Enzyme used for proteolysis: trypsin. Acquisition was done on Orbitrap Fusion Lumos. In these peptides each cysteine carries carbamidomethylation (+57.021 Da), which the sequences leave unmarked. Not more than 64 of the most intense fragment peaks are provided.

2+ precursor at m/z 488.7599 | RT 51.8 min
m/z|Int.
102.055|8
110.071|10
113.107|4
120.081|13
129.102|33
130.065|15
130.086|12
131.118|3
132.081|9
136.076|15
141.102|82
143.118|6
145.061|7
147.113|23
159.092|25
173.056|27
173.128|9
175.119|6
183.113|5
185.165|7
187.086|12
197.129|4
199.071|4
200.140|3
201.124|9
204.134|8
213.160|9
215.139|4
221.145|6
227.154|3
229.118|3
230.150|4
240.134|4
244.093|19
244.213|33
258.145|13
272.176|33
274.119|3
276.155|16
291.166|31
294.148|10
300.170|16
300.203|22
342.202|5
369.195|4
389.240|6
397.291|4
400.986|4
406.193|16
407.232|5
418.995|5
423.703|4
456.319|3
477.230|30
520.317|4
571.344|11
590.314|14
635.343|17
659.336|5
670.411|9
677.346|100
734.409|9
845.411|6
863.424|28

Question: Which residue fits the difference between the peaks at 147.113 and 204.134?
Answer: The observed gap, 57.021, agrees with the residue mass of glycine (G), 57.021.

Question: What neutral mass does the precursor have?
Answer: Using (m/z − 1.00728) × 2, the mass is 975.505 Da.

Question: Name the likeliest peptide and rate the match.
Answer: IWSIADSGK (99%)

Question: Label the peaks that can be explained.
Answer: y1-H2O 129.102, y1-NH3 130.086, SG internal 145.061, y1 147.113, Imm-W 159.092, SI-CO internal 173.128, SI-H2O internal 183.113, SI internal 201.124, y2 204.134, a2 272.176, WS internal 274.119, y3 291.166, b2 300.170, b3-H2O 369.195, y4 406.193, y8-NH3²⁺ 423.703, y5 477.230, y6 590.314, y7-H2O 659.336, y7 677.346, y8-H2O 845.411, y8 863.424

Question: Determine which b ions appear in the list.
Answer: b2.

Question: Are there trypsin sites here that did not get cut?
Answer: It has none.

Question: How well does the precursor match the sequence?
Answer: The theoretical value, m/z 488.7585, yields a relative error of +2.8 ppm.

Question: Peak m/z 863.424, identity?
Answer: The peak at m/z 863.424 is assigned to y8, which represents the last 8 residues (WSIADSGK), charge 1+.